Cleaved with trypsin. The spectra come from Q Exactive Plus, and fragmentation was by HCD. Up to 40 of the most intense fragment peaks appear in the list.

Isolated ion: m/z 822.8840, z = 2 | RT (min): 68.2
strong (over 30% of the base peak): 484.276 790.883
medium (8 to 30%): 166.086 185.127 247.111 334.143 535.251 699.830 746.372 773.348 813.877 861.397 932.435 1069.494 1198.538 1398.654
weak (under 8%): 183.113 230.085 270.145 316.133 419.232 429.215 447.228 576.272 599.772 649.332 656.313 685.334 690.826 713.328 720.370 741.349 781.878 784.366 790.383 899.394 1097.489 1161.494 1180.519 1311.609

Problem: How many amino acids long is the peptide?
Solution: 14 amino acid residues.

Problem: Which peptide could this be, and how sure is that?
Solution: VM(+15.99)SIEHADFDGIER(+10.01), 0.99

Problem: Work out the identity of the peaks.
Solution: 185.127 y1 | 484.276 y4 | 746.372 y6 | 861.397 y7 | 932.435 y8 | 1069.494 y9 | 535.251 y9(2+) | 1198.538 y10 | 599.772 y10(2+) | 656.313 y11(2+) | 1398.654 y12 | 699.830 y12(2+) | 773.348 y13(2+) | 247.111 b2 | 334.143 b3 | 447.228 b4 | 576.272 b5 | 713.328 b6 | 784.366 b7 | 899.394 b8 | 1161.494 b10 | 1180.519 y10-H2O | 690.826 y12-H2O(2+) | 741.349 y13-CH4SO(2+) | 183.113 b2-CH4SO | 270.145 b3-CH4SO | 316.133 b3-H2O | 429.215 b4-H2O | 649.332 b6-CH4SO | 720.370 b7-CH4SO | 1097.489 b10-CH4SO | 419.232 a4 | 685.334 a6 | 790.883 precursor-CH4SO(2+) | 813.877 precursor-H2O(2+)

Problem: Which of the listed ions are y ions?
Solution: y1, y4, y6, y7, y8, y9, y10, y11, y12 and y13.

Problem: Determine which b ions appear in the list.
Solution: b2, b3, b4, b5, b6, b7, b8 and b10.

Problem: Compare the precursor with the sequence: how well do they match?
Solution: Calculated m/z: 822.8817; error: +2.8 ppm.